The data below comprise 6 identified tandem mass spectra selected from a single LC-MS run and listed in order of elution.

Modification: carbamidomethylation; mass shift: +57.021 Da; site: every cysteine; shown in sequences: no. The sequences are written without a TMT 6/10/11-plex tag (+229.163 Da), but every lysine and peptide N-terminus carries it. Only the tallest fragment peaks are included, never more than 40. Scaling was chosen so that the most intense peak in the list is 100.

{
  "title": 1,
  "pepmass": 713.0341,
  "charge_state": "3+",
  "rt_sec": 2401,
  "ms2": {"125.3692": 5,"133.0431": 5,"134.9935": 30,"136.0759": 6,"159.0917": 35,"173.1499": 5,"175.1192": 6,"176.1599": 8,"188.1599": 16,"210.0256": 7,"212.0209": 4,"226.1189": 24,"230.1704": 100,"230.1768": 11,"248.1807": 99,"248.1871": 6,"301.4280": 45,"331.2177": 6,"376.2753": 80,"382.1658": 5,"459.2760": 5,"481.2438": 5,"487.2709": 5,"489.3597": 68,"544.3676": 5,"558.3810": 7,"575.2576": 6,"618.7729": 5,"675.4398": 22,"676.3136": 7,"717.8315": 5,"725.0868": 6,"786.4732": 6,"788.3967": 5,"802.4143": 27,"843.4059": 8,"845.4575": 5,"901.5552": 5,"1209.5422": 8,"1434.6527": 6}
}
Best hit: EERSEECSPQWLK via the M+1 peak [fairly confident, 90%]
Intensity explained: 48%
Bond coverage: 5 of 12
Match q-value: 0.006
Residues the ladder does not order: E1-C7, P9-Q10
Matched peaks: {"133.0431": "immonium C(cam)", "159.0917": "immonium W", "230.1704": "intact tag", "331.2177": "a(1)", "376.2753": "y(1)", "489.3597": "y(2)", "575.2576": "b(7)^2", "618.7729": "b(8)^2", "675.4398": "y(3)", "786.4732": "y(4)-NH3", "843.4059": "b(5)-NH3"}

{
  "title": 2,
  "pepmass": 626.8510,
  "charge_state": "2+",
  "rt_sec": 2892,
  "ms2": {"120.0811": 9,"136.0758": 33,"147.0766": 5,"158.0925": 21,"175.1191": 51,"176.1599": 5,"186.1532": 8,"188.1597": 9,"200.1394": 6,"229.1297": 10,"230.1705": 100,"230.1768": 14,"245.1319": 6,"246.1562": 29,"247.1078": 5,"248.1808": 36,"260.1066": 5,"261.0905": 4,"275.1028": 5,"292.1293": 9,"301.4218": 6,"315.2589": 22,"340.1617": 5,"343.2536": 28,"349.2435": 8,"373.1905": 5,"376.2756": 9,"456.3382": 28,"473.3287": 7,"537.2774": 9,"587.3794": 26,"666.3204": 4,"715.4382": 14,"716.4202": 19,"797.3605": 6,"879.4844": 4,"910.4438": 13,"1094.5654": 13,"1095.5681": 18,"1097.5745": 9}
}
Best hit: ILMQ[Deamidated]YQAR [confident, 98%]
Mass error: +2.1 ppm
Intensity explained: 68%
Bond coverage: 7 of 7
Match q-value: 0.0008
Residues the ladder does not order: none
Matched peaks: {"136.0758": "immonium Y", "158.0925": "y(1)-NH3", "175.1191": "y(1)", "229.1297": "y(2)-NH3", "230.1705": "intact tag", "245.1319": "int LM", "246.1562": "y(2)", "261.0905": "int MQ[Deamidated]", "292.1293": "int YQ", "315.2589": "a(1)", "343.2536": "b(1)", "456.3382": "b(2)", "537.2774": "y(4)", "587.3794": "b(3)", "666.3204": "y(5)", "716.4202": "b(4)", "797.3605": "y(6)", "879.4844": "b(5)", "910.4438": "y(7)"}

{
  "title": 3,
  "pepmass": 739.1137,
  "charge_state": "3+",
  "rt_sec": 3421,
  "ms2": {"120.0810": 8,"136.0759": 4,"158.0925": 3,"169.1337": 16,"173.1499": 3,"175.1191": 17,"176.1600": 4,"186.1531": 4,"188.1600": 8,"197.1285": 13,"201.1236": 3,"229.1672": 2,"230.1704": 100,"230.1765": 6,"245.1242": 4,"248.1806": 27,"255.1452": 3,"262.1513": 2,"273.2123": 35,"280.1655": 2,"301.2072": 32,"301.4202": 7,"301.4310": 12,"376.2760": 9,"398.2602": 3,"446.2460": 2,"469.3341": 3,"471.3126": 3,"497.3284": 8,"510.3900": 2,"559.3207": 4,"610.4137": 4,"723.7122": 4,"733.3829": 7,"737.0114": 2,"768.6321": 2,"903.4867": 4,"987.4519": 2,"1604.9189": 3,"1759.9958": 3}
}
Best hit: APVISGVTKAVSSPTVSR via the M+1 peak [confident, 99%]
Intensity explained: 61%
Bond coverage: 9 of 17
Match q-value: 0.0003
Residues the ladder does not order: S5-K9, A10-V11, P14-V16
Matched peaks: {"158.0925": "y(1)-NH3", "175.1191": "y(1)", "230.1704": "intact tag", "245.1242": "y(2)-NH3", "262.1513": "y(2)", "273.2123": "a(1)", "280.1655": "y(5)^2", "301.2072": "b(1)", "398.2602": "b(2)", "469.3341": "a(3)", "497.3284": "b(3)", "559.3207": "y(5)", "610.4137": "b(4)", "733.3829": "y(7)", "903.4867": "y(9)", "1604.9189": "y(14)"}

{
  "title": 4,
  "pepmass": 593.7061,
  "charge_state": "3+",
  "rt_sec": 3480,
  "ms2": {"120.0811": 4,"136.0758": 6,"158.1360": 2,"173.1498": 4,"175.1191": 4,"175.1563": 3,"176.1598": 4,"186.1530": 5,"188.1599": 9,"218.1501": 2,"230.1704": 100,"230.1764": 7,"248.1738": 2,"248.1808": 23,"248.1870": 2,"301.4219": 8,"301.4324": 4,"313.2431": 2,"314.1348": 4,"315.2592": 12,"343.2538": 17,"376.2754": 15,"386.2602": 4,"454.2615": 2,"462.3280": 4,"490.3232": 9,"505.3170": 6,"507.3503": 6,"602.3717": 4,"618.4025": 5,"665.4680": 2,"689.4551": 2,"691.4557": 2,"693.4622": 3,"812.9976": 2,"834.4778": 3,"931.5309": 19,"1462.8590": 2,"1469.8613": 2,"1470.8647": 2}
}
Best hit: LFKPSEIEK via the M+1 peak [confident, 99%]
Intensity explained: 63%
Bond coverage: 7 of 8
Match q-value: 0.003
Residues the ladder does not order: S5-E6
Matched peaks: {"120.0811": "immonium F", "230.1704": "intact tag", "314.1348": "int PSE", "315.2592": "a(1)", "343.2538": "b(1)", "376.2754": "y(1)", "462.3280": "a(2)", "490.3232": "b(2)", "505.3170": "y(2)", "618.4025": "y(3)", "834.4778": "y(5)", "931.5309": "y(6)"}

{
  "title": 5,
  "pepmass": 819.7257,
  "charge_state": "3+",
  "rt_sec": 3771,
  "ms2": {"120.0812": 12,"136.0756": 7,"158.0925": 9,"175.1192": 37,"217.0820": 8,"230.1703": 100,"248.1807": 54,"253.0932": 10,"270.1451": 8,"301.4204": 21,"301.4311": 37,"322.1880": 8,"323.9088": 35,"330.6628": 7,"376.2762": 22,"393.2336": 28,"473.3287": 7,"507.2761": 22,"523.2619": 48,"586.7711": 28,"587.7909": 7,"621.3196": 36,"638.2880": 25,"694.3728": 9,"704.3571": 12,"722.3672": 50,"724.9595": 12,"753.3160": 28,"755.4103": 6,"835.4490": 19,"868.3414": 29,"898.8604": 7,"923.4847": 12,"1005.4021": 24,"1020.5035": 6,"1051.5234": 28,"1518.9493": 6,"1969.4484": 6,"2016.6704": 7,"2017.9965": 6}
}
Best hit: YNNTISELSSLHDDDSNFR via the M+1 peak [confident, 99%]
Intensity explained: 65%
Bond coverage: 13 of 18
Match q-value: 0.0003
Residues the ladder does not order: S6-E7, L8-L11, S16-N17
Matched peaks: {"120.0812": "immonium F", "136.0756": "immonium Y", "158.0925": "y(1)-NH3", "175.1192": "y(1)", "217.0820": "int SE", "230.1703": "intact tag", "253.0932": "int HD", "322.1880": "y(2)", "393.2336": "b(1)", "507.2761": "b(2)", "523.2619": "y(4)", "621.3196": "b(3)", "638.2880": "y(5)", "694.3728": "a(4)", "704.3571": "b(4)-H2O", "722.3672": "b(4)", "753.3160": "y(6)", "835.4490": "b(5)", "868.3414": "y(7)", "1005.4021": "y(8)", "1051.5234": "b(7)"}

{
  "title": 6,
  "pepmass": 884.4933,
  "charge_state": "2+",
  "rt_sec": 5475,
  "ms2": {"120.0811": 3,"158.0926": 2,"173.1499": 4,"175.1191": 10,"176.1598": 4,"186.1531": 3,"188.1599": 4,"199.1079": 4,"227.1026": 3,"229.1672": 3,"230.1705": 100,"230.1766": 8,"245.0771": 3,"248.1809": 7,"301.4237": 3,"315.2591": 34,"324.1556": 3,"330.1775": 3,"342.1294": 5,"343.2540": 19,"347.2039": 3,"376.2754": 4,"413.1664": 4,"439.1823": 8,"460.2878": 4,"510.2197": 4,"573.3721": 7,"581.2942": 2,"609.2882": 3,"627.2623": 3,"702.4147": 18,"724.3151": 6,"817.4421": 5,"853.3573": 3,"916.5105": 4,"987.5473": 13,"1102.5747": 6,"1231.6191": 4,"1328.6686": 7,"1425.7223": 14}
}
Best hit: IPPEN[Deamidated]AVDEILTAR [confident, 99%]
Mass error: +5.8 ppm
Intensity explained: 84%
Bond coverage: 12 of 13
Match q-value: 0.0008
Residues the ladder does not order: T12-A13
Matched peaks: {"158.0926": "y(1)-NH3", "175.1191": "y(1)", "199.1079": "int PE-CO", "227.1026": "int PE", "230.1705": "intact tag", "245.0771": "int EN[Deamidated]", "315.2591": "a(1)", "324.1556": "int PPE", "330.1775": "y(3)-NH3", "342.1294": "int PEN[Deamidated]", "343.2540": "b(1)", "347.2039": "y(3)", "413.1664": "int PEN[Deamidated]A", "439.1823": "int PPEN[Deamidated]", "460.2878": "y(4)", "510.2197": "int PPEN[Deamidated]A", "573.3721": "y(5)", "609.2882": "int PPEN[Deamidated]AV", "627.2623": "int PEN[Deamidated]AVD", "702.4147": "y(6)", "817.4421": "y(7)", "916.5105": "y(8)", "987.5473": "y(9)", "1102.5747": "y(10)", "1231.6191": "y(11)", "1328.6686": "y(12)", "1425.7223": "y(13)"}

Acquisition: The biological material was derived from Mus musculus. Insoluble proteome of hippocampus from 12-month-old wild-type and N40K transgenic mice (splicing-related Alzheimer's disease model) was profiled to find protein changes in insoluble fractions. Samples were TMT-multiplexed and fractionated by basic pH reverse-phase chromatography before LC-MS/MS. Experimental condition: run type: fraction series; material: hippocampus; time: 12 months of age; extract: RIPA-insoluble fraction (8 M urea, 2% SDS); tmt mix: wild type and N40K transgenic; fraction: 33. The protease here was trypsin. The fragmentation method was HCD, and the measurements were made on Q Exactive HF.